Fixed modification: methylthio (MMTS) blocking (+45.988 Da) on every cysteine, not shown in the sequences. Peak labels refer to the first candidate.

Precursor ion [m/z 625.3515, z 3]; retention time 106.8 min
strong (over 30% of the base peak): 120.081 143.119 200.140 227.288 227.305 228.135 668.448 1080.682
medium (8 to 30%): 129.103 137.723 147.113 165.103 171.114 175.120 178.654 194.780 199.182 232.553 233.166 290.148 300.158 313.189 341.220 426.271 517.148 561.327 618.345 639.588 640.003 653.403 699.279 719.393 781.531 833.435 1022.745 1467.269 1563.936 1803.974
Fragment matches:
| m/z | ion |
|---|---|
| 120.081 | imm F |
| 129.103 | y1-H2O |
| 147.113 | y1 |
| 200.140 | a2 |
| 228.135 | b2 |
| 313.189 | int. IQA |
| 341.220 | b3 |
| 426.271 | int. LIQA |
| 561.327 | y5 |
| 618.345 | y6 |
| 653.403 | b6 |
| 719.393 | y7 |
| 833.435 | y8 |
Possible sequences:
* NILIQAIFQNTGSEVVK [99%]
PTMs: none
Elemental formula: C84H140N22O26
Precursor mass error: +0.9 ppm
Matched intensity: 43%
Bonds covered: 8 of 16
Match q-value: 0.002
Precursor neutral mass: 1873.033 Da

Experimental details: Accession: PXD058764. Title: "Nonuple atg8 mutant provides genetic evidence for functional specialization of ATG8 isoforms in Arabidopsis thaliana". The biological material was derived from Arabidopsis thaliana. The sample: strain: Col-0; material: seedlings, 7-day-old; extract: streptavidin pull-down of biotinylated proteins, on-bead trypsin digest. Digestion: trypsin. Instrument used: Orbitrap Exploris 480. Fragmentation used: HCD.